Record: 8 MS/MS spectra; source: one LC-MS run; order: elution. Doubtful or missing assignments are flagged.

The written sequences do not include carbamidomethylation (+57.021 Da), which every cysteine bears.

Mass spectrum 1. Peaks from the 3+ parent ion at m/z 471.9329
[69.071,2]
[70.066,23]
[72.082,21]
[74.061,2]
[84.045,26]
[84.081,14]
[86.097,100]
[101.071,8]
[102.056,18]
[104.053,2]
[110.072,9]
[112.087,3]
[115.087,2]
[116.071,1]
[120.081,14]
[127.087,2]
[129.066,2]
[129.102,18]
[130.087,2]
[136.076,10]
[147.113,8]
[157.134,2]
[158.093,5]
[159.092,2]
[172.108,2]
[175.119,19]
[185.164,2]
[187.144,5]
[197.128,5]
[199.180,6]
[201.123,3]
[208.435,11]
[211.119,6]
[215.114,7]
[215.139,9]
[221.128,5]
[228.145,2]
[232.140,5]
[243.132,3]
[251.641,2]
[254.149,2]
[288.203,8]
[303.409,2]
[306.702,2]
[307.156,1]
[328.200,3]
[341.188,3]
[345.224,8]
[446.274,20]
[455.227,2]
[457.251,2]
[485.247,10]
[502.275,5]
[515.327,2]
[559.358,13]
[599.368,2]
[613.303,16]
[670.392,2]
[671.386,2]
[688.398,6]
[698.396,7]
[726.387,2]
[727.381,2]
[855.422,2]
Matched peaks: 86.097 [Imm-L/I]; 84.045 [Imm-E-H2O]; 446.274 [y4]; 175.119 [y1]; 102.056 [Imm-E]; 613.303 [b5]; 559.358 [y5]; 485.247 [b4]; 215.139 [int(LT)]; 101.071 [Imm-Q]; 345.224 [y3]; 215.114 [y2-NH3]; 698.396 [a6]; 211.119 [b2-NH3]; 688.398 [y6]; 158.093 [y1-NH3]; 187.144 [int(LT-CO)]; 232.140 [y2]; 197.128 [int(LT-H2O)]; 328.200 [y3-NH3]; 243.132 [b4++]; 112.087 [Imm-R-NH3]; 228.145 [b2]; 726.387 [b6]; 670.392 [y6-H2O]; 74.061 [Imm-T]; 855.422 [b7]; 457.251 [a4]; 307.156 [b5++]
Proposed sequence: ARQEQLELTLGR
Reliability: high
Formula: C59H104N20O20
Precursor mass error: +2.3 ppm
Bonds covered: 9 of 11
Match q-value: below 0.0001
Protein match: Microtubule actin crosslinking factor 1 (MACF1, A0ABI8AGN4)

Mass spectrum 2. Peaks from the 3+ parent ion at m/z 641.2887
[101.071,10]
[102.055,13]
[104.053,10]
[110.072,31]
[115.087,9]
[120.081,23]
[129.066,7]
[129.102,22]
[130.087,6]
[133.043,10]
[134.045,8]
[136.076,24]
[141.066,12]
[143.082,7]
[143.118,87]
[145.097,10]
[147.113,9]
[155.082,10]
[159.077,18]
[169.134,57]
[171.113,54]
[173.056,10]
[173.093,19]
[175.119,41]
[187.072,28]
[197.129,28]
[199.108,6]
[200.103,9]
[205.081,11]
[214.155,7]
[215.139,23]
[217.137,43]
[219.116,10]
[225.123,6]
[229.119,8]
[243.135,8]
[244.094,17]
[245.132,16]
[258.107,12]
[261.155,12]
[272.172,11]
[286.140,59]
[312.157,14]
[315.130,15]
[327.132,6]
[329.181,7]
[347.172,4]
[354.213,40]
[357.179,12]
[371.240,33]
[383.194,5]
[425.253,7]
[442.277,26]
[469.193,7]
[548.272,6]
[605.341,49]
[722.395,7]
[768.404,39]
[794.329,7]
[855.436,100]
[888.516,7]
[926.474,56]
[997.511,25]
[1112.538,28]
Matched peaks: 175.119 [y1]; 354.213 [y3-NH3]; 371.240 [y3]; 110.072 [Imm-H]; 187.072 [b2]; 136.076 [Imm-Y]; 159.077 [a2]; 272.172 [y2]; 133.043 [Imm-C(cam)]; 722.395 [y6]
Proposed sequence: ADSGACCDYSLHVDVPR
Reliability: fairly high
Formula: C78H120N24O29S2
Precursor mass error: +18.1 ppm
Bonds covered: 5 of 16
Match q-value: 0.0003
Protein match: Dihydropyrimidinase like 4 (DPYSL4, A0ABI7X607)

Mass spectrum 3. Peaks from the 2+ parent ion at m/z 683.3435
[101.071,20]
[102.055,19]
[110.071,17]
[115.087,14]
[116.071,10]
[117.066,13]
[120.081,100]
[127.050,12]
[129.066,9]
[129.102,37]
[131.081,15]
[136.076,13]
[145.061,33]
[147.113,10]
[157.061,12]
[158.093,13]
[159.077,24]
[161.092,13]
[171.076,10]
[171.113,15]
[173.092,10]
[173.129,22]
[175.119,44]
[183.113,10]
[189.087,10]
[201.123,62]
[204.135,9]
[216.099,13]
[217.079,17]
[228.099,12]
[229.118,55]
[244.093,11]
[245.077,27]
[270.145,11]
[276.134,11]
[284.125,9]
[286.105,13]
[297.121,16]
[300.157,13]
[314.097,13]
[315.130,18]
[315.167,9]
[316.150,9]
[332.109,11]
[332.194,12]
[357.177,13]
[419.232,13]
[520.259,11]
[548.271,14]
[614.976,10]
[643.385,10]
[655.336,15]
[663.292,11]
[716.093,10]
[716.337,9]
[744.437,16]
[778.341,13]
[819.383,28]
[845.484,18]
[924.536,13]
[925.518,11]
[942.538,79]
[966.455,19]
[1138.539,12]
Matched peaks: 120.081 [Imm-F]; 129.102 [y1-H2O]; 101.071 [Imm-Q]; 286.105 [b3-H2O]; 161.092 [a2]; 332.194 [y3]; 171.076 [b2-H2O]; 147.113 [y1]; 189.087 [b2]; 204.135 [y2]; 315.167 [y3-NH3]
Proposed sequence: TSDFNLDQLQGK
Reliability: fairly high
Formula: C58H92N16O22
Precursor mass error: +11.1 ppm
Bonds covered: 4 of 11
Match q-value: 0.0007
Protein match: Serotransferrin (TF, A0ABI7XZV6)

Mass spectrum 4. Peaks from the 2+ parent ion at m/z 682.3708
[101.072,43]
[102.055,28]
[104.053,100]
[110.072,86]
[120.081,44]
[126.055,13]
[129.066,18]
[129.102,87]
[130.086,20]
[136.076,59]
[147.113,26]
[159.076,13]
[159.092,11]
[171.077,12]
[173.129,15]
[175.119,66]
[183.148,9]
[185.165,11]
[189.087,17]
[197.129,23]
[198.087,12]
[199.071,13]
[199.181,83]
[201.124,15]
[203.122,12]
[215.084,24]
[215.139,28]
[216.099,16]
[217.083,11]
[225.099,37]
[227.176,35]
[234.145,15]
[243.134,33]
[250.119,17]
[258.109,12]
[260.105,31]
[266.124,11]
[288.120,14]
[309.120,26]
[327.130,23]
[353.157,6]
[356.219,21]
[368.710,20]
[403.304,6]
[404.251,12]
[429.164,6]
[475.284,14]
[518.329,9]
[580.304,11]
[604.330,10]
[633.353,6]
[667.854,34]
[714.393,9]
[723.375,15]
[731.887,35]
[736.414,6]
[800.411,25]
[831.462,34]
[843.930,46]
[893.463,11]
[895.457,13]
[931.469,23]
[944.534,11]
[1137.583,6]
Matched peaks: 129.102 [y1-H2O]; 199.181 [a2]; 136.076 [Imm-Y]; 101.072 [Imm-Q]; 227.176 [b2]; 102.055 [Imm-E]; 147.113 [y1]; 356.219 [b3]; 130.086 [y1-NH3]; 234.145 [y2]; 475.284 [y5]; 895.457 [y8]; 258.109 [int(EAG)]; 404.251 [y4]; 604.330 [y6]; 1137.583 [y10]
Proposed sequence: LIELYQEAGISK
Reliability: high
Formula: C62H102N14O20
Precursor mass error: -9.1 ppm
Bonds covered: 8 of 11
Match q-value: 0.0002
Protein match: Transaldolase (TALDO1, A0ABI7W701)

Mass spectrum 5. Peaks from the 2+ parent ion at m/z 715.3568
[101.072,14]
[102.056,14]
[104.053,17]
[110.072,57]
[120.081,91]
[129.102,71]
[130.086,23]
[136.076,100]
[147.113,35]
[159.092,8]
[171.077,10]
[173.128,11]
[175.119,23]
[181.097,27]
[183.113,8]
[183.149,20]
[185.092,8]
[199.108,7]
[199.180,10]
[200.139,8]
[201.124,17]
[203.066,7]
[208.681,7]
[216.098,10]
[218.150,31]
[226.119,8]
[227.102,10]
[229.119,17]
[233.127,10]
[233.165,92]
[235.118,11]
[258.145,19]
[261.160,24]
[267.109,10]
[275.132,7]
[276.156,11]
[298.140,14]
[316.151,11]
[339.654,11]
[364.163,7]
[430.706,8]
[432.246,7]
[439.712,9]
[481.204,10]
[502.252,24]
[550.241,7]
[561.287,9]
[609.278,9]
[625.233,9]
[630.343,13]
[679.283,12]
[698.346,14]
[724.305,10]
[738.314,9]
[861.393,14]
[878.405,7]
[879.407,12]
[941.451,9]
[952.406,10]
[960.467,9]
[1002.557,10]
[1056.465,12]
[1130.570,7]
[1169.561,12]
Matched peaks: 233.165 [a2]; 120.081 [Imm-F]; 129.102 [y1-H2O]; 110.072 [Imm-H]; 147.113 [y1]; 218.150 [y2]; 261.160 [b2]; 130.086 [y1-NH3]; 201.124 [y2-NH3]; 698.346 [y6]; 102.056 [Imm-E]; 1056.465 [y9]; 1169.561 [y10]; 316.151 [y3-NH3]; 481.204 [int(HEVD)]; 561.287 [y5]; 941.451 [y8]; 159.092 [Imm-W]; 200.139 [y2-H2O]; 432.246 [y4]
Proposed sequence: FIIDGWHEVDAK
Reliability: high
Formula: C67H96N16O19
Precursor mass error: -3.3 ppm
Bonds covered: 8 of 11
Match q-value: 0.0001
Protein match: 3-hydroxyacyl-CoA dehydrogenase (HADH, A0ABI7YAW0)

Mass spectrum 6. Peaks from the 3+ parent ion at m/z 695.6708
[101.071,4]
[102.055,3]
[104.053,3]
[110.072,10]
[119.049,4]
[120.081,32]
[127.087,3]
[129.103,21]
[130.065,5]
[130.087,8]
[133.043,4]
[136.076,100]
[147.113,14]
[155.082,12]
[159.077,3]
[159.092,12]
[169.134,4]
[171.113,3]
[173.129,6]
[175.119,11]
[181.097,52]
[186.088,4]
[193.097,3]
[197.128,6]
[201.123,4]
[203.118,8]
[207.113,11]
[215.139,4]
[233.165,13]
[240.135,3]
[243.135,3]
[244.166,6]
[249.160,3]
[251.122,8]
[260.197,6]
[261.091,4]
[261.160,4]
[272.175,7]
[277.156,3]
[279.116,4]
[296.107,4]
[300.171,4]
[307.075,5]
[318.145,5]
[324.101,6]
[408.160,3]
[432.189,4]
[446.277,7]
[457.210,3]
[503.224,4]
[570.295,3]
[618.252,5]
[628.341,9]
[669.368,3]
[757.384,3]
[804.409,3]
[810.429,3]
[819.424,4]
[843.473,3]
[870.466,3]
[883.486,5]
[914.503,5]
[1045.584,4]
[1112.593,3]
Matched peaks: 136.076 [Imm-Y]; 129.103 [y1-H2O]; 147.113 [y1]; 159.092 [Imm-W]; 130.087 [y1-NH3]; 446.277 [y3]; 324.101 [b2]; 260.197 [y2]; 618.252 [int(PGYNAD)]; 318.145 [int(PGY)]; 296.107 [a2]; 432.189 [int(PGYN)]; 503.224 [int(PGYNA)]; 133.043 [Imm-C(cam)]; 1045.584 [y8]; 804.409 [y13++]
Proposed sequence: YCPGYNADVGDKWIWLK
Reliability: fairly high
Formula: C98H137N23O26S
Precursor mass error: +3.8 ppm
Bonds covered: 6 of 16
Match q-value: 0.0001
Protein match: NADH dehydrogenase [ubiquinone] 1 alpha subcomplex subunit 10, mitochondrial (NDUFA10, A0ABI7X5N5)
Another precursor seems to contribute: FMELLEPLNER, 2+, precursor 695.86. Ions: 175.119 [y1]; 279.116 [b2]; 408.160 [b3]; 628.341 [y5]; 757.384 [y6]; 870.466 [y7]; 1112.593 [y9]

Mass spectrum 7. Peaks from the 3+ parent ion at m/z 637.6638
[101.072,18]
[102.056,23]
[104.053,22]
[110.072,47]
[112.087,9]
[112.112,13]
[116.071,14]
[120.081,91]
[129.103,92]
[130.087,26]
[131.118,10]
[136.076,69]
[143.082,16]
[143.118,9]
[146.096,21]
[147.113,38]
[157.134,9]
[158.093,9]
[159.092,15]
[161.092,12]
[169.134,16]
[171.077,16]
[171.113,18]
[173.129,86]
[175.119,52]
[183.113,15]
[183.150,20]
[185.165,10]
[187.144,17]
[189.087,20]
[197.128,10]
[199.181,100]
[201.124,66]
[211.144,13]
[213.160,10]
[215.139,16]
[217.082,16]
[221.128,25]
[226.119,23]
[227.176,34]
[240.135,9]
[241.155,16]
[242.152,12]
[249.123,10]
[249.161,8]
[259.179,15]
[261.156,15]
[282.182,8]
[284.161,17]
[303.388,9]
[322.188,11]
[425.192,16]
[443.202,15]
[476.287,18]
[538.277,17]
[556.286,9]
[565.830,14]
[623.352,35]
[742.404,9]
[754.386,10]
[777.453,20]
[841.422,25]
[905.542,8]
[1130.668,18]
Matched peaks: 199.181 [a2]; 129.103 [y1-H2O]; 120.081 [Imm-F]; 147.113 [y1]; 227.176 [b2]; 130.087 [y1-NH3]; 102.056 [Imm-E]; 104.053 [Imm-M]; 261.156 [y2]
Proposed sequence: LILSTDTLEEFKEMNK
Reliability: low

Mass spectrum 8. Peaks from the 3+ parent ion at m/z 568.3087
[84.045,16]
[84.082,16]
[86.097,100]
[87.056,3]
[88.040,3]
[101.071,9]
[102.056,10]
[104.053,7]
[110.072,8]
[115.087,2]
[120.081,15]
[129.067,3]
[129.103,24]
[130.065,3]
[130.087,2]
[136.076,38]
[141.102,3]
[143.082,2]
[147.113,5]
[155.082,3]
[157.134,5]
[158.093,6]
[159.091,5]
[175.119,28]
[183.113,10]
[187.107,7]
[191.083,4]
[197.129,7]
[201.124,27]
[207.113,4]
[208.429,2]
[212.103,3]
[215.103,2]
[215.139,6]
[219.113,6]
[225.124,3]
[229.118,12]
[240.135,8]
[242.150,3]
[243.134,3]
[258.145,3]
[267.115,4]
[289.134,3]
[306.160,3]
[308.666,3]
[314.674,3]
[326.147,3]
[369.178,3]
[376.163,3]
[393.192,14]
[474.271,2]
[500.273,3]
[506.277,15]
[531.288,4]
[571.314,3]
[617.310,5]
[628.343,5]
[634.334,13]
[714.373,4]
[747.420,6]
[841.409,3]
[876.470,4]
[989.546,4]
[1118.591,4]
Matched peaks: 86.097 [Imm-L/I]; 175.119 [y1]; 201.124 [a2]; 84.045 [Imm-E-H2O]; 84.082 [Imm-K-NH3]; 506.277 [y4]; 393.192 [y3]; 634.334 [y5]; 229.118 [b2]; 102.056 [Imm-E]; 101.071 [Imm-Q]; 240.135 [int(EK-H2O)]; 187.107 [int(DV-CO)]; 104.053 [Imm-M]; 215.139 [int(EL-CO)]; 747.420 [y6]; 158.093 [y1-NH3]; 617.310 [y5-NH3]; 876.470 [y7]; 989.546 [y8]; 1118.591 [y9]; 714.373 [b6]; 376.163 [y3-NH3]; 88.040 [Imm-D]; 242.150 [int(IQ)]; 258.145 [int(EK)]; 289.134 [y2-NH3]; 243.134 [int(EL)]; 500.273 [int(EKEL)]; 308.666 [y5-H2O++]; 306.160 [y2]; 225.124 [int(EL-H2O)]; 215.103 [int(DV)]
Proposed sequence: LDVEKELEIQISMR
Reliability: high
Formula: C73H127N19O25S
Precursor mass error: +4.2 ppm
Bonds covered: 10 of 13
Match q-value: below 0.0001
Protein match: RUN domain-containing protein (RUFY3, A0ABI7X7X1)

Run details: Sampled organism(s): Felis catus. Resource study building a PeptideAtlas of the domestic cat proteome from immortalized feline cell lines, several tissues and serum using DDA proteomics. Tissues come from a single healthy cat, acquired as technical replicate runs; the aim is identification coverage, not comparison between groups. Experimental condition: material: brain tissue; health: healthy. The enzyme used for digestion was trypsin. For these measurements the instrument was Q Exactive HF and fragmentation was done by HCD.